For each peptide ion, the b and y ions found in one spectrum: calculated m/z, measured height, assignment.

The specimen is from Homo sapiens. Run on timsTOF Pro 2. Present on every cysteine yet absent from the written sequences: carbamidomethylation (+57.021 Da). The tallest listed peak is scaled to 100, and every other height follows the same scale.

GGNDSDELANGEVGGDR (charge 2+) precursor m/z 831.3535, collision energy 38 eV
344.120 5 b4
347.167 64 y3
404.189 73 y4
431.152 42 b5
503.257 85 y5
546.179 65 b6
632.300 34 y6
675.222 53 b7
689.321 82 y7
788.306 22 b8
803.364 100 y8
859.343 31 b9
874.401 57 y9
973.386 38 b10
987.485 75 y10
1116.528 31 y11
1159.450 33 b12
1231.555 36 y12
1258.518 37 b13
1318.587 36 y13

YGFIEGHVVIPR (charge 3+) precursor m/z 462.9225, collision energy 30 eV
221.092 8 b2
272.172 30 y2
360.729 12 y6++
368.160 7 b3
385.256 35 y3
389.240 18 y7++
453.761 11 y8++
484.324 100 y4
510.303 16 y9++
583.393 72 y5
583.838 10 y10++
612.348 22 y11++
720.452 30 y6
777.473 49 y7
804.367 5 b7
906.516 48 y8
1019.600 7 y9

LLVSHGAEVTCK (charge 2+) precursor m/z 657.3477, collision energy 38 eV
227.175 43 b2
307.143 49 y2
326.244 14 b3
408.191 79 y3
413.276 36 b4
507.260 15 y4
550.335 34 b5
607.356 29 b6
636.302 14 y5
678.393 29 b7
707.339 100 y6
764.361 91 y7
807.436 47 b8
901.420 33 y8
906.504 32 b9
988.452 45 y9
1007.552 27 b10
1087.520 34 y10
1200.604 38 y11

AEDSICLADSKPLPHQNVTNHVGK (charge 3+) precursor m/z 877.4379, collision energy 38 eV
403.146 40 b4
615.821 47 y11++
672.363 51 y12++
676.261 40 b6
720.889 42 y13++
885.966 63 y16++
921.484 100 y17++
978.026 20 y18++
996.522 22 y9
1058.042 72 y19++
1230.634 21 y11
1440.771 35 y13

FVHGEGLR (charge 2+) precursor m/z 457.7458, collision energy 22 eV
247.144 62 b2
384.203 49 b3
474.267 28 y4
531.289 100 y5
570.267 38 b5
668.347 38 y6
740.373 26 b7
767.416 33 y7

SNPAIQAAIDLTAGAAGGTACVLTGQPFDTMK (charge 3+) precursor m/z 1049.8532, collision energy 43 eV
370.172 45 b4
483.256 57 b5
494.228 51 y4
611.315 27 b6
641.296 38 y5
682.352 28 b7
738.349 100 y6
753.389 60 b8
866.408 48 y7
866.473 76 b9
923.429 80 y8
981.500 46 b10
1024.477 64 y9
1094.584 29 b11
1137.561 34 y10
1141.543 56 y23++
1195.632 42 b12
1233.604 73 y25++
1236.629 45 y11
1333.152 51 y27++
1394.727 30 b15
1396.660 79 y12
1467.697 55 y13

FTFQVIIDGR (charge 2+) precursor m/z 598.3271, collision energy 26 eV
347.167 49 y3
396.192 49 b3
460.251 66 y4
524.250 39 b4
573.336 100 y5
623.319 50 b5
672.404 91 y6
736.403 49 b6
800.462 85 y7
849.487 28 b7
947.531 57 y8
964.514 27 b8
1048.579 30 y9

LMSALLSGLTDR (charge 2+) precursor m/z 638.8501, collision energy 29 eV
290.146 6 y2
332.164 63 b3
391.194 94 y3
403.201 83 b4
516.285 57 b5
561.299 83 y5
629.369 66 b6
648.331 100 y6
716.401 97 b7
761.415 52 y7
773.423 88 b8
874.499 71 y8
886.507 66 b9
945.536 63 y9
1032.568 74 y10

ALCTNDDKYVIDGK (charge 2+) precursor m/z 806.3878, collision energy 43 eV
319.161 56 y3
345.159 42 b3
432.245 45 y4
531.314 100 y5
560.250 25 b5
675.277 43 b6
790.304 20 b7
822.472 31 y7
918.399 30 b8
937.499 48 y8
1052.526 16 y9
1081.462 16 b9
1166.569 23 y10
1180.530 19 b10
1267.616 29 y11
1293.614 43 b11